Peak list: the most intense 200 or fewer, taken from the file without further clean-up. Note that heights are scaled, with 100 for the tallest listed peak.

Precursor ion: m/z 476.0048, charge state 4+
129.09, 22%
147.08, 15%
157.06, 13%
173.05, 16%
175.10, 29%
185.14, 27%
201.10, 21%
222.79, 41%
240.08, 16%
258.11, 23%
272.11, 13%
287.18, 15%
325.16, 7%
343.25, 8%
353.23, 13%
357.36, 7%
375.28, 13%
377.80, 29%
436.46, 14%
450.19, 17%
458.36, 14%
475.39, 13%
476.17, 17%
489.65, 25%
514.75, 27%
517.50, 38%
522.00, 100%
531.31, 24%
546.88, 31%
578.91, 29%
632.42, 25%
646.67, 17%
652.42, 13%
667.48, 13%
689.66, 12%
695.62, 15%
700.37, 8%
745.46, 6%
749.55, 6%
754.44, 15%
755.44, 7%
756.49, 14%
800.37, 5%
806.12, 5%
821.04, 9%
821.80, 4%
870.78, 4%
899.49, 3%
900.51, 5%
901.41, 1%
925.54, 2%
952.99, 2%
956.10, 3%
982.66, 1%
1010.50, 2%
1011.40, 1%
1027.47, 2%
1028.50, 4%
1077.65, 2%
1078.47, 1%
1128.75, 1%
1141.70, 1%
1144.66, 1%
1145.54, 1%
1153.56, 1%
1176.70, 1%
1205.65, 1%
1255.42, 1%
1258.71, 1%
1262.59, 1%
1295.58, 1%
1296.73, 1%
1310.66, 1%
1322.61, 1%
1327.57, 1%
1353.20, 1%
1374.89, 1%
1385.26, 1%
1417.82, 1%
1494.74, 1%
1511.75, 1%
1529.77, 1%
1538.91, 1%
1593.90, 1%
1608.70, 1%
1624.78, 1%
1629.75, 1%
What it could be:
#1 KQREEEVEQLTGVVEK [high]
Formula: C80H137N23O30; Monoisotopic mass: 1899.9902 Da; Error: -0.0 ppm; Matched intensity: 28%; Bonds covered: 9 of 15; From protein: A-kinase anchor protein 9 (Akap9, Q70FJ1); Protein positions: 2303-2318; Observed mass: 1899.990 Da
Ions assigned: 129.09: b2++ or y1-H2O, 147.08: y1, 240.08: b2-NH3, 258.11: y2-H2O, 272.11: b4++, 357.36: y3-H2O, 375.28: y3, 450.19: b7++, 514.75: b8++, 531.31: y5, 578.91: b9++, 632.42: y6, 745.46: y7, 800.37: b6, 899.49: b7, 1010.50: b8-H2O, 1011.40: b8-H2O iso1, 1028.50: b8

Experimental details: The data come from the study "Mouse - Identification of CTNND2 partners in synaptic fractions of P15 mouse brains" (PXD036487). The sample derives from Mus musculus. The sample: strain: Swiss; material: brain synaptic membrane fraction; time: postnatal day 15. The digesting enzyme was trypsin. Measured on Orbitrap Fusion (HCD). MS2 resolution: low (0.5 m/z tolerance).